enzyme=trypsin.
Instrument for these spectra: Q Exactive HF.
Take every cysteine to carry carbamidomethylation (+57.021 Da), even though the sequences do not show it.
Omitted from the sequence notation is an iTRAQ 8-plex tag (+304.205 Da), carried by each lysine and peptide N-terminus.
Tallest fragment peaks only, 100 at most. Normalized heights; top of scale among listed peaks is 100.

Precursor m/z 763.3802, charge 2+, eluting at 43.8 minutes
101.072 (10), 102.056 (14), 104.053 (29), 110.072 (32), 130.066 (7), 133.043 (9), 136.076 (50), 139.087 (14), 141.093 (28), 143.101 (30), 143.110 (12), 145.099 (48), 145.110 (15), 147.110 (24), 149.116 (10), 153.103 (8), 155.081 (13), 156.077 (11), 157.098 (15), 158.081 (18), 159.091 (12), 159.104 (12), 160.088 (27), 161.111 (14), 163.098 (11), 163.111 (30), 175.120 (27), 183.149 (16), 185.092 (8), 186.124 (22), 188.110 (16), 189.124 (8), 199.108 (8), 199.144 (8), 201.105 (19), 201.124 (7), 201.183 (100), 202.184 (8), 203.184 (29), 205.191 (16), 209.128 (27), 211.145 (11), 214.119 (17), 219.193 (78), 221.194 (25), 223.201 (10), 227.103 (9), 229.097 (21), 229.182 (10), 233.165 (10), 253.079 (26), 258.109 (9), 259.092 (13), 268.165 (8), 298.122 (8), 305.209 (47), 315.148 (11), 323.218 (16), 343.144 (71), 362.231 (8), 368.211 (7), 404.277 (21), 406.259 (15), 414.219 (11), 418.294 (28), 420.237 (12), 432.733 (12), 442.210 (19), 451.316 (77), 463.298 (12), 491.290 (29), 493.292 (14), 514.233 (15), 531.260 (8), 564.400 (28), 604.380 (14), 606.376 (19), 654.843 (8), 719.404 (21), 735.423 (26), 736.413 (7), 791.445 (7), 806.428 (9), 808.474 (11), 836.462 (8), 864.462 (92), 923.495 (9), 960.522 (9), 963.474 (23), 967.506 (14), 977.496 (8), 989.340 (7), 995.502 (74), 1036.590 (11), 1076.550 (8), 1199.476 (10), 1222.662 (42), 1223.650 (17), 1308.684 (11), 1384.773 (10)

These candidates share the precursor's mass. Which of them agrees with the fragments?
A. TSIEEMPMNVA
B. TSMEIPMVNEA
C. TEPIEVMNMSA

A, that is, TSIEEMPMNVA.

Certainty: 99%
Explained peaks:
189.12  y2
531.26  y5
406.26  b1
493.29  b2
606.38  b3
735.42  b4
864.46  b5
995.50  b6
514.23  y5-17
977.50  b6-18
836.46  a5
967.51  a6
102.06  Imm-E
104.05  Imm-M